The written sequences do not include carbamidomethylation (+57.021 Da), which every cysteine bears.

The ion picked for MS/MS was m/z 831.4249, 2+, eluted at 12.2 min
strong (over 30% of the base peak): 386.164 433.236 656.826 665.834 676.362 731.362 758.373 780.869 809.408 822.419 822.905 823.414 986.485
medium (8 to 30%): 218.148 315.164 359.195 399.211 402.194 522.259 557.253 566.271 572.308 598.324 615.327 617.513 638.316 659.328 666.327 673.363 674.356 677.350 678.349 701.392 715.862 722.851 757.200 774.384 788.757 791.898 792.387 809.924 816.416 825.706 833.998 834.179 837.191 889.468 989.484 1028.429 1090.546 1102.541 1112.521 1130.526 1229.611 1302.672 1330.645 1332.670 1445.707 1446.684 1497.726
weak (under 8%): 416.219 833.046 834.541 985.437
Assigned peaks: y(2) +AK (218.148), y(4) +TN (433.236), y(7) +GSV (676.362), y(10) +PTD (989.484), y(11) +T (1090.546), y(13)++ +TR (674.356), y(14)++ +N (731.362), b(3) +LSN (315.164), b(4) +T (416.219), b(5) +R (572.308), b(6) +T (673.363), b(9) +PTD (986.485), b(10)++ +G (522.259), b(11) +S (1130.526), b(12) +V (1229.611), b(13) +T (1330.645), b(13)++ (665.834), b(14)++ +N (722.851), b(15)++ +A (758.373), y(7)-NH3 (659.328), b(11)-H2O (1112.521), b(11)-NH3++ (557.253), b(13)-H2O++ (656.826), b(15)-H2O (1497.726), a(11) (1102.541), parent-H2O++ (822.419), parent-NH3++ (822.905), internal SVTN (402.194)
Peptide candidates: {"LSNTRTPTDGSVTNAK": "very strong"}
Molecular formula: C67H116N22O27
Monoisotopic mass: 1660.8380 Da
Matched intensity: 53%
Bond coverage: 12 of 15
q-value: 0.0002
Species: Mycobacterium phage
Residues the ladder does not order: L1-S2, P7-D9

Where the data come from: The sample originates from Mycobacterium phage Bxb1. Pelleted phage particles lysed in 5% SDS/TEAB, S-trap trypsin digestion, desalting; nanoElute 2 with Aurora C18 column, 60 min gradient, timsTOF Pro 2 DDA-PASEF. Recorded for this sample: material: purified phage particles; extract: SDS lysate, S-trap tryptic digest. For digestion, trypsin was used. Instrument for these spectra: timsTOF Pro 2.